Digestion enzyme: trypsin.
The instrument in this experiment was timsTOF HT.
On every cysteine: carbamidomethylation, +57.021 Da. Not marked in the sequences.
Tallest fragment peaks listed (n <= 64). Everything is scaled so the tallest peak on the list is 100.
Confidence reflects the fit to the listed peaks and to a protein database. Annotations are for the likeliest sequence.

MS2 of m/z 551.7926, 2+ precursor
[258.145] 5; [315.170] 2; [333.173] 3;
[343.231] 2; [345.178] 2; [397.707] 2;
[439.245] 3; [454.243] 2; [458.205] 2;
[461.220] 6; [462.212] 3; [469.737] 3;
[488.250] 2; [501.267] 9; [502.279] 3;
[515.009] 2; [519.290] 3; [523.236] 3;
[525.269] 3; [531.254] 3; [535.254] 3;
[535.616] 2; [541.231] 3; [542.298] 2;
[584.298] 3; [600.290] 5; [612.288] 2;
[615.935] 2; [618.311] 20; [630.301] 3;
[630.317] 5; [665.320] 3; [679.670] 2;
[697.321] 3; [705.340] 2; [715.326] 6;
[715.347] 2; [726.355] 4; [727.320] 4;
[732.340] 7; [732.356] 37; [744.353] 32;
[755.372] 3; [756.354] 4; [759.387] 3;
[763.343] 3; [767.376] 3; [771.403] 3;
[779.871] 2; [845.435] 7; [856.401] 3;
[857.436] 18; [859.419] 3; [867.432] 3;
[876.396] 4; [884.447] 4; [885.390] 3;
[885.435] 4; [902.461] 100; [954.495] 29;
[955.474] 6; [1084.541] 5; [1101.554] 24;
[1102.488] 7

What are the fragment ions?
333.173 y3, 462.212 y4, 618.311 y6, 732.356 y7, 845.435 y8, 902.461 y9, 258.145 b3, 542.298 b6, 315.170 y3-H2O, 600.290 y6-H2O, 715.326 y7-NH3, 884.447 y9-H2O, 885.435 y9-NH3, 525.269 b6-NH3

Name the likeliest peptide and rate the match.
1. SIGLNGVEGEK: 0.99
Apparently also in the isolation window: FPINEPAEGK (2+), giving 501.267 y5, 744.353 y7, 857.436 y8, 954.495 y9